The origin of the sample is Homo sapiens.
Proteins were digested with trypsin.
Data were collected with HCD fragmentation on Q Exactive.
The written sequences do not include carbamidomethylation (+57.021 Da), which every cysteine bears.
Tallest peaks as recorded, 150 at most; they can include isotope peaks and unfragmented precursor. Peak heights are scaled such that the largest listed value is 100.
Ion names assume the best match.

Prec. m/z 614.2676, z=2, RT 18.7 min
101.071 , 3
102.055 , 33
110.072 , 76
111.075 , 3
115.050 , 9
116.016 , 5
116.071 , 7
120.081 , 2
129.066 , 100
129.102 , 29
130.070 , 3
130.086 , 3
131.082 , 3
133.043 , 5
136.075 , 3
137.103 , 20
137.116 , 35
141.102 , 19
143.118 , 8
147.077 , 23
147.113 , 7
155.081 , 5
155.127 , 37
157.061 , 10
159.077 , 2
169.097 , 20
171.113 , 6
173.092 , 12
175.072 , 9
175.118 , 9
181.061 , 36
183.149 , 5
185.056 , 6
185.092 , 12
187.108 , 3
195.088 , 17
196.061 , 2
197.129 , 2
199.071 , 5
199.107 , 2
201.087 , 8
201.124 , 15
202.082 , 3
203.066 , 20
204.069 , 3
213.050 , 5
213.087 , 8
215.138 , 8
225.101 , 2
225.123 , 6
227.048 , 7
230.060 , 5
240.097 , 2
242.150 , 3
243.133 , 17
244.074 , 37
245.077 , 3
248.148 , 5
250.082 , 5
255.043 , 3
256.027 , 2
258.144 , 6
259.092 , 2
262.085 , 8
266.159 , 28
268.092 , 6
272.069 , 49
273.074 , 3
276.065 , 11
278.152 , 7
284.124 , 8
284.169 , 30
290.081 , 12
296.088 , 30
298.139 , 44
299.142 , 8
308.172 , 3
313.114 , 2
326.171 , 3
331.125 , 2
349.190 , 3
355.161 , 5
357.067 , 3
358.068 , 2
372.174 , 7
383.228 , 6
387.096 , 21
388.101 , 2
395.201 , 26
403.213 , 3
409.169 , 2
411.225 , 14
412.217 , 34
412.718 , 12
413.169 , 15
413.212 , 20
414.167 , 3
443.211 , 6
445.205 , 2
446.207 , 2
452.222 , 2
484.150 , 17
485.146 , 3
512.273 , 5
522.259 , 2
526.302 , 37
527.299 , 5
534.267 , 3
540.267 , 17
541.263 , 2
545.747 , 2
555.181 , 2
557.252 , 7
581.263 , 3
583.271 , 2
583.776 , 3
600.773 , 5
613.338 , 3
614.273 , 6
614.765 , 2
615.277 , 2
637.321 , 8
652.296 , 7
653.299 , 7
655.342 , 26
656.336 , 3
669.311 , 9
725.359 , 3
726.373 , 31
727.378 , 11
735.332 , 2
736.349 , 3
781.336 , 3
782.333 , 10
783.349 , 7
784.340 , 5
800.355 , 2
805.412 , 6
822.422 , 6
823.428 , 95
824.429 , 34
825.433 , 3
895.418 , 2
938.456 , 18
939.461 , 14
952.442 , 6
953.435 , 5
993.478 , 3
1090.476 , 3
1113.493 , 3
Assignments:
* 155.13 = y1+
* 284.17 = y2+
* 413.21 = y3+
* 526.30 = y4+
* 655.34 = y5+
* 726.37 = y6+
* 823.43 = y7+
* 412.22 = y7++
* 938.46 = y8+
* 290.08 = b2+
* 137.12 = y1-H2O+
* 266.16 = y2-H2O+
* 395.20 = y3-H2O+
* 805.41 = y7-H2O+
* 403.21 = y7-H2O++
* 272.07 = b2-H2O+
* 387.10 = b3-H2O+
* 484.15 = b4-H2O+
* 555.18 = b5-H2O+
* 102.06 = a1+
* 262.09 = a2+
* 614.27 = p++
* 284.12 = internal DPA
* 298.14 = internal PAE
* 372.17 = internal ELE
* 411.23 = internal PAEL
* 413.17 = internal DPAE
* 443.21 = internal AELE
* 540.27 = internal PAELE
* 669.31 = internal PAELEE
* 133.04 = immonium C(cam)
* 273.07 = b2-H2O+ iso1
* 299.14 = internal PAE iso1
* 388.10 = b3-H2O+ iso1
* 412.72 = y7++ iso1
* 727.38 = y6+ iso1
* 824.43 = y7+ iso1
* 825.43 = y7+ iso2
* 939.46 = y8+ iso1
First choice: ECDPAELEEK[Label:13C(6)15N(2)] (99%)
PTMs: a heavy SILAC label on K10; Calculated monoisotopic mass: 1226.5216 Da; Share of listed intensity explained: 47%; Bonds covered: 8 of 9; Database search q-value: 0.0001; Source protein: Mediator of DNA damage checkpoint protein 1 (MDC1, Q14676); Residues: 927-936; Taxon: Homo sapiens; Order taken from the database: E1-C2